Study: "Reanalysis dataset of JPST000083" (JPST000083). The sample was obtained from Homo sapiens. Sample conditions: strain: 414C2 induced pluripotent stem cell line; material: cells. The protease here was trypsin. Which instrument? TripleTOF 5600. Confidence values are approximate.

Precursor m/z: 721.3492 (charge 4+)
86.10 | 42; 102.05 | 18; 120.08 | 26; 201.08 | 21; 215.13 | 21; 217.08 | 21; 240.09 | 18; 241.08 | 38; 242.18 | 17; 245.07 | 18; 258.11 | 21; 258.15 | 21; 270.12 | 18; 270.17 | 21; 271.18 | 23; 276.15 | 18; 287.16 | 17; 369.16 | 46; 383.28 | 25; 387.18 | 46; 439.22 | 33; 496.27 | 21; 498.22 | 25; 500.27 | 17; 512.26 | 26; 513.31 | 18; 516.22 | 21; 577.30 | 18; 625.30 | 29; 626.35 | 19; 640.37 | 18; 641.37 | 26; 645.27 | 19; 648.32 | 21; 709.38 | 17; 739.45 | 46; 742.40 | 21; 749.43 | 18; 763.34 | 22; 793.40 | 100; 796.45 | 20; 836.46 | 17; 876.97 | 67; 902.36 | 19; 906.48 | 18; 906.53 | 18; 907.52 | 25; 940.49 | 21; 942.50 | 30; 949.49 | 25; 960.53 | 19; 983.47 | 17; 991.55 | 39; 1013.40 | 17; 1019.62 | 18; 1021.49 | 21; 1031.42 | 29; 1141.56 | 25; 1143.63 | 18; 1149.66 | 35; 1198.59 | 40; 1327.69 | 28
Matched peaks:
276.15,y2
439.22,y3
625.30,y4
793.40,y6
201.08,b2
516.22,b4
902.36,b7
1031.42,b8
258.15,y2-H2O
369.16,b3-H2O
1013.40,b8-H2O
500.27,int LKEE
86.10,L/I immonium
120.08,F immonium
Peptide call: EAWEEEQEVAELLKEEFPAWYEK - probable, 90%
Mods: none
Chemical formula: C133H188N28O44
Monoisotopic mass: 2881.3334 Da
Precursor mass error: +11.9 ppm
Intensity explained: 28%
Cleavages seen: 8 of 22
Measured neutral mass: 2881.368 Da